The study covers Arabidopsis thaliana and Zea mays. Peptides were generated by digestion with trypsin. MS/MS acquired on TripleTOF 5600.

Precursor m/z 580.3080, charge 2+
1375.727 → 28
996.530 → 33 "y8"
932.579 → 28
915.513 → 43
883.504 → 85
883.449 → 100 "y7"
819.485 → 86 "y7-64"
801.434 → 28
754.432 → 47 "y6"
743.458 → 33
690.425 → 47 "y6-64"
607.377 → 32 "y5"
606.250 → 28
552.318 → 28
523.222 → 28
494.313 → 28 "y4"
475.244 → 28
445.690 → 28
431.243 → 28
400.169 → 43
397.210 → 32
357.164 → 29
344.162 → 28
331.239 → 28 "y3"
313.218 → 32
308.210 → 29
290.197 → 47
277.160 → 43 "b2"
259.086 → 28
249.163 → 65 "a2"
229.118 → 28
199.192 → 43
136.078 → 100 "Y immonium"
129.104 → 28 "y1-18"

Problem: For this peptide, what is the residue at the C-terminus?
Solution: The residue is lysine (K).

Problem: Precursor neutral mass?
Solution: M = (m/z − 1.00728) × 2 = 1158.601 Da.

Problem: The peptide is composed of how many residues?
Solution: The peptide is 9 residues long.

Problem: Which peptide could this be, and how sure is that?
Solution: YLEM[Oxidation]LYALK
Probability: 0.99

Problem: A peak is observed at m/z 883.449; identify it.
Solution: The ion at m/z 883.449 is y7, corresponding to the last 7 residues (EMLYALK), charge 1+.